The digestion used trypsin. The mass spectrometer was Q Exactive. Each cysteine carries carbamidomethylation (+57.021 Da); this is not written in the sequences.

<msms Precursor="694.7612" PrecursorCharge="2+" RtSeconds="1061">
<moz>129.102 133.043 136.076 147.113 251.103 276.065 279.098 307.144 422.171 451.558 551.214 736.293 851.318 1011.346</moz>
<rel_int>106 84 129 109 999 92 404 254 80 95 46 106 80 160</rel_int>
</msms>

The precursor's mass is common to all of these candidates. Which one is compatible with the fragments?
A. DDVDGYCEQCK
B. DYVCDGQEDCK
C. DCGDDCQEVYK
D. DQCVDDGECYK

The answer is B. The number of matched b and y ions is 2 for A, 8 for B, 2 for C and 1 for D.

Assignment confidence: 0.99
Peak assignments: y1-18 129.10, immonium C(cam) 133.04, immonium Y 136.08, y1 147.11, a2 251.10, internal CD 276.07, b2 279.10, y2 307.14, y3 422.17, y4 551.21, y6 736.29, y7 851.32, y8 1011.35